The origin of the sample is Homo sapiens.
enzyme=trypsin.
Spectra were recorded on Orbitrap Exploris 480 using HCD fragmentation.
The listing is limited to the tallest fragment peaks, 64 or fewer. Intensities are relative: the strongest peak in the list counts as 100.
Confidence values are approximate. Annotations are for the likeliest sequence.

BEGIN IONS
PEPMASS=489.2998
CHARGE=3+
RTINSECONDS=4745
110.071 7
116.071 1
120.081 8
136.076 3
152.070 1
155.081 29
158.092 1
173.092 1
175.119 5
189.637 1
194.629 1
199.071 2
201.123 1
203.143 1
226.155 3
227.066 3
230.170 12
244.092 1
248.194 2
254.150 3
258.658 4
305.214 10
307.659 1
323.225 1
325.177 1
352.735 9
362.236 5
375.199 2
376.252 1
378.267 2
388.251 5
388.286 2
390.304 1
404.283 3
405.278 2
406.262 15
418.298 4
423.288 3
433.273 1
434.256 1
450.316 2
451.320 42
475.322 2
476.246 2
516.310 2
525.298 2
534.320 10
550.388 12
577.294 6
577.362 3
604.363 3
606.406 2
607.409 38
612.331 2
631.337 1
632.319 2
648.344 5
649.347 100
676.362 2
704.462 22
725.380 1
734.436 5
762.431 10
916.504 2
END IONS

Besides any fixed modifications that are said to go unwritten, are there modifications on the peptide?
Yes, this peptide has a TMTpro tag on the N-terminus and a TMTpro tag on K8.

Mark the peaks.
451.320: y1+, 550.388: y2+, 607.409: y3+, 704.462: y4+, 352.735: y4++, 406.262: b1+, 534.320: b2+, 649.347: b3+, 762.431: b4+, 916.504: b6+, 516.310: b2-H2O+, 631.337: b3-H2O+, 632.319: b3-NH3+, 378.267: a1+, 734.436: a4+, 155.081: internal PG, 244.092: internal QD, 254.150: internal PGV, 305.214: tag ion

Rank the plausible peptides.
{"(+304.21)-TQDLPGVK(+304.21)": "99%"}

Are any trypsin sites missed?
Zero.

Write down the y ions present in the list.
y1, y2, y3 and y4.

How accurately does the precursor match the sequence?
Theoretical m/z 489.3005; mass error -1.5 ppm.

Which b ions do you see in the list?
b1, b2, b3, b4 and b6.